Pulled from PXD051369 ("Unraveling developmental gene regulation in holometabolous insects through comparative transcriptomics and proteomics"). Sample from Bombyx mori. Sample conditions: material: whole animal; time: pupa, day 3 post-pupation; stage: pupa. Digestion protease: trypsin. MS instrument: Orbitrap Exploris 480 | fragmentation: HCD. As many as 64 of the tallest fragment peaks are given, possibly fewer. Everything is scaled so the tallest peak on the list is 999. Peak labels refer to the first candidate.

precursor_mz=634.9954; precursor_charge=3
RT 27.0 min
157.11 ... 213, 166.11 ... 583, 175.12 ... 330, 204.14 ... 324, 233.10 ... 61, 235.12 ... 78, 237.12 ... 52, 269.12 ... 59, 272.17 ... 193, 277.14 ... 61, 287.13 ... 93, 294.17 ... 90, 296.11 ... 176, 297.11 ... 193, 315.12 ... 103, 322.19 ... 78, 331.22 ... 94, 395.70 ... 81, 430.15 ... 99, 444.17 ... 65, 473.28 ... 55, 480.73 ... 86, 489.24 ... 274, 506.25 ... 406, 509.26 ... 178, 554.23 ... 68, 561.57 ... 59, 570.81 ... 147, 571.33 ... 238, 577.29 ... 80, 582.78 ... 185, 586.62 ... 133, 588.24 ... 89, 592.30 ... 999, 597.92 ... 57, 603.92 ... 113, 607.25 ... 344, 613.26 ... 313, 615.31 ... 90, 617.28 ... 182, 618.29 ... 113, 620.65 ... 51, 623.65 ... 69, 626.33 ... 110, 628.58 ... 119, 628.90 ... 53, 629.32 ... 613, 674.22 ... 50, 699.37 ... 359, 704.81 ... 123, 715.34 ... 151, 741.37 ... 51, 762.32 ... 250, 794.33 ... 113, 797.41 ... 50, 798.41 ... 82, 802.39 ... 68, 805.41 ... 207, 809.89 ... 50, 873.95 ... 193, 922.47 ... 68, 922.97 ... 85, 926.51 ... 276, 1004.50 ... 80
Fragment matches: b2-NH3 (277.14), b2 (294.17), y4 (473.28), b7-NH3++ (480.73), b7++ (489.24), b4 (506.25), b5-H2O (617.28), prec-NH3+++ (629.32), y11++ (699.37), y13++ (805.41), y14++ (873.95), y8 (926.51)
Peptide call: RHPDEWRPAERPTQK 90%
Modifications: none
Chemical formula: C82H127N29O24
Explained intensity: 27%
Bond coverage: 5 of 14
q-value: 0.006
Source protein: Titin (A0A8R2R2V0)
Protein's organism: Bombyx mori
Precursor neutral mass: 1901.964 Da
Order not shown by the fragments: P3-D4, E5-R7, P8-R11, P12-K15